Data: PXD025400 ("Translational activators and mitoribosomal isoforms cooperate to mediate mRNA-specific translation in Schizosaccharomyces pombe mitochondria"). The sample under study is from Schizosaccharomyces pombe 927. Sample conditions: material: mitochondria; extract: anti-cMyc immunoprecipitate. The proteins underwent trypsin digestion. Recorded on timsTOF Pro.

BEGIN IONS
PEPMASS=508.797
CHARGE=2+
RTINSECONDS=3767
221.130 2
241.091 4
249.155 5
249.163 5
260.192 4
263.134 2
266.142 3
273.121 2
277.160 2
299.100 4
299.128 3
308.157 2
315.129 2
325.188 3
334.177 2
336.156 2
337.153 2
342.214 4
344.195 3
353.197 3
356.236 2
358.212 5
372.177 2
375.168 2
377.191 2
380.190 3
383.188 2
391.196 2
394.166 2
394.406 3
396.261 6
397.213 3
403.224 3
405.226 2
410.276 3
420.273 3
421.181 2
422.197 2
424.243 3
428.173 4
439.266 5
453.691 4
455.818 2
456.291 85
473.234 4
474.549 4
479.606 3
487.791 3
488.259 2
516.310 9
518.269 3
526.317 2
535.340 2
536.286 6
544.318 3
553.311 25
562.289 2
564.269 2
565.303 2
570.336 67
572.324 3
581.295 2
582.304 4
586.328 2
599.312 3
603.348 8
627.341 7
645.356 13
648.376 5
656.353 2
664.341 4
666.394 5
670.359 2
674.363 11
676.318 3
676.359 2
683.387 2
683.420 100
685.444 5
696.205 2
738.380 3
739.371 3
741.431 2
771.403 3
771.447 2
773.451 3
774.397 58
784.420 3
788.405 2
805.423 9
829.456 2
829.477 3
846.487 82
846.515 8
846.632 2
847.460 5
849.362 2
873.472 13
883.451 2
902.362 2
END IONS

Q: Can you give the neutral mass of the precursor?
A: Subtract 1.00728 from the m/z and multiply the result by 2: 1015.579 Da.

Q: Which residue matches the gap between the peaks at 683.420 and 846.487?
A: Subtraction gives 163.067, which matches the residue mass of tyrosine (Y) (163.063).

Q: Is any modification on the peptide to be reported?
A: None.

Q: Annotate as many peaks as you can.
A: 456.29 = y4, 570.34 = y5 +N, 683.42 = y6 +L, 342.21 = y6(2+), 846.49 = y7 +Y, 334.18 = b3 +AVY, 771.45 = b7, 439.27 = y4-NH3, 553.31 = y5-NH3, 277.16 = y5-NH3(2+), 666.39 = y6-NH3, 829.46 = y7-NH3, 325.19 = LNP internal, 391.20 = YLN internal

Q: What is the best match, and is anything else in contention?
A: AVYLNPLAR
How sure: confident, 99%

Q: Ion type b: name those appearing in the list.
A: b3 and b7.

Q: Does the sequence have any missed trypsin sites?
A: No, none.

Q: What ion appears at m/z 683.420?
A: m/z 683.420, ion y6, the last 6 residues (LNPLAR), charge 1+.

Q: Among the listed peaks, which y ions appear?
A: y4, y5, y6 and y7.